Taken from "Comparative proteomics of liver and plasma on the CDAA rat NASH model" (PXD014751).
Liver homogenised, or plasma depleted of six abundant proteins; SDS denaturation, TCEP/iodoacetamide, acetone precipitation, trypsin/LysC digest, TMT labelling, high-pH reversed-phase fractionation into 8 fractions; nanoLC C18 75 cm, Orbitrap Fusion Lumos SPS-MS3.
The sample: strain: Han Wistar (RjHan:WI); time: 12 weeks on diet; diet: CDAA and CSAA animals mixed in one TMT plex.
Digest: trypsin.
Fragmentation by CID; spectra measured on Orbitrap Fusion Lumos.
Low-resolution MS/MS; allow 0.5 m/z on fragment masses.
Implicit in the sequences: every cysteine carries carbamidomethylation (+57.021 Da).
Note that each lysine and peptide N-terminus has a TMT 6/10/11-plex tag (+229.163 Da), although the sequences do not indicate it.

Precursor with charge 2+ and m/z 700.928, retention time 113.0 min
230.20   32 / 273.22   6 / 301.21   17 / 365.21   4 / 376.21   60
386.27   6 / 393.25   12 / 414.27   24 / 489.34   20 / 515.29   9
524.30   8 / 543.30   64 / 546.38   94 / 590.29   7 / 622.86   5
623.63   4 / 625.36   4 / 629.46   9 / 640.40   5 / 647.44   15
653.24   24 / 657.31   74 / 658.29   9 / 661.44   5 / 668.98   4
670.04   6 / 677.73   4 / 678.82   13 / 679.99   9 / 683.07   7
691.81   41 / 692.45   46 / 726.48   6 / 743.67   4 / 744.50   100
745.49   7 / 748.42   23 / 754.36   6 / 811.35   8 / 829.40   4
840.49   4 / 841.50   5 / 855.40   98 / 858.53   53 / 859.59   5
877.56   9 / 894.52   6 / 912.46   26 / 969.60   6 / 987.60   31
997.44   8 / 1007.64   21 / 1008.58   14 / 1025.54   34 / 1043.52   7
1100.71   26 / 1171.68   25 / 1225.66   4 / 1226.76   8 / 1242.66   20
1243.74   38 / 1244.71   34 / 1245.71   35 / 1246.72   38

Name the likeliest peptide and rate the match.
ALENPGTIK
How sure: secure

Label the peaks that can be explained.
a1 273.22; b1 301.21; y1 376.21; a2 386.27; b2 414.27; y2 489.34; a3 515.29; b3 543.30; y3 590.29; y4-H2O or a4 629.46; b4-NH3 640.40; y4 647.44; b4 657.31; b4 13C 658.29; precursor-H2O²⁺ 691.81; y5 744.50; y5 13C 745.49; b5 754.36; b6 811.35; y6-H2O 840.49; y6-NH3 841.50; y6 858.53; y6 13C 859.59; b7-H2O 894.52; b7 912.46; y7-H2O 969.60; y7 987.60; b8-H2O 1007.64; b8 1025.54; y8 1100.71

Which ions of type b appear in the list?
b1, b2, b3, b4, b5, b6, b7 and b8.